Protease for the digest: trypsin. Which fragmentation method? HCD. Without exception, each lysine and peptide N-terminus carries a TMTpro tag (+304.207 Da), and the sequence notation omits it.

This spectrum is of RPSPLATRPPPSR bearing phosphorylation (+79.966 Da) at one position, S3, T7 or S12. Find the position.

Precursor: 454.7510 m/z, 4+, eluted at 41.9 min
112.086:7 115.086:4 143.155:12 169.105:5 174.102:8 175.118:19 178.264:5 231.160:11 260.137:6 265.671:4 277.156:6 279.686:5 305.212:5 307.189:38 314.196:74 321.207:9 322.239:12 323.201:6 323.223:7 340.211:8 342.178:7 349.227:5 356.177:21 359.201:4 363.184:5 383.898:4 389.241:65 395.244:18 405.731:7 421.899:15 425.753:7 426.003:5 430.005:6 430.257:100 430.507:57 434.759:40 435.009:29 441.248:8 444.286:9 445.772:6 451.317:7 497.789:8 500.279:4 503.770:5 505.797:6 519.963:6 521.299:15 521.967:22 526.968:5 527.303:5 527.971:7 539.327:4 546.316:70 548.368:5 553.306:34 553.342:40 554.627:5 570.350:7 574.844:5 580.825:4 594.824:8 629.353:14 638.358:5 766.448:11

The site turns out to be S3: RPS[+79.9663]PLATRPPPSR. The modification must be on S3, not on T7, to fit y8++ at 441.248, y9++ at 497.789 and y10++ at 546.316. Placement on S3 fits b8+++ at 421.899, y10++ at 546.316 and y5 at 553.306; placement on S12 does not.

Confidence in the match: 99%
Interpreted peaks: immonium R-NH3 112.086; y1 175.118; b1++ 231.160; y5++ 277.156; b2++ 279.686; cleaved tag 305.212; b3-H3PO4++ 314.196; y3-NH3 342.178; y3 359.201; b3++ 363.184; y7++ 405.731; b8+++ 421.899; prec-H3PO4++++ 430.257; prec-H3PO4++++ isotope 430.507; y8++ 441.248; y9++ 497.789; b6++ 503.770; internal PLATR 539.327; y10++ 546.316; y5 553.306; y11-H3PO4++ 580.825; y12-H3PO4++ 629.353